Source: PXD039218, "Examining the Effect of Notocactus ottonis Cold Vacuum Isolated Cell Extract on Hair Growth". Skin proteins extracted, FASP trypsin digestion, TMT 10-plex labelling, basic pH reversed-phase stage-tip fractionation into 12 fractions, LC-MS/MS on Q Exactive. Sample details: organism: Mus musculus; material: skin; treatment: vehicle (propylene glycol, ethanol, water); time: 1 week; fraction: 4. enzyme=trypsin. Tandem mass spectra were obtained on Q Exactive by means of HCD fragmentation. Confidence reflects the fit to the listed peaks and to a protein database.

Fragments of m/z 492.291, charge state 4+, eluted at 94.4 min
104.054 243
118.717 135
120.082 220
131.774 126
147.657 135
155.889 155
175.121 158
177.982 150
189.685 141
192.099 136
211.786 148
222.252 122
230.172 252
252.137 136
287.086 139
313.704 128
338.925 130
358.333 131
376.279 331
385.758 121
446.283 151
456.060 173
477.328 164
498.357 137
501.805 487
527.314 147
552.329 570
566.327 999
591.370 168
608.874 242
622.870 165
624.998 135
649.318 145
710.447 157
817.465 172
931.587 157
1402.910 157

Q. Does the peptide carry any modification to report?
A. Yes: a TMT 6/10/11-plex tag on the N-terminus and a TMT 6/10/11-plex tag on K12.

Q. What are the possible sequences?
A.
* [TMT6plex]-LLRDFQELMNTK[TMT6plex] (confidence 99%)

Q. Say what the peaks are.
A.
  566.327 b7²⁺
  501.805 b6²⁺
  376.279 y1
  230.172 cleaved tag
  104.054 imm(M)
  120.082 imm(F)
  591.370 y3
  622.870 b8²⁺
  477.328 y2
  710.447 b4-NH3

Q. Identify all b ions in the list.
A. b6, b7 and b8.

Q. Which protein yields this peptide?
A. Keratin, type II cytoskeletal 1 (Krt1, P04104, Mus musculus), residues 469 to 480.

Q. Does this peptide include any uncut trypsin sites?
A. 1 found, after R3.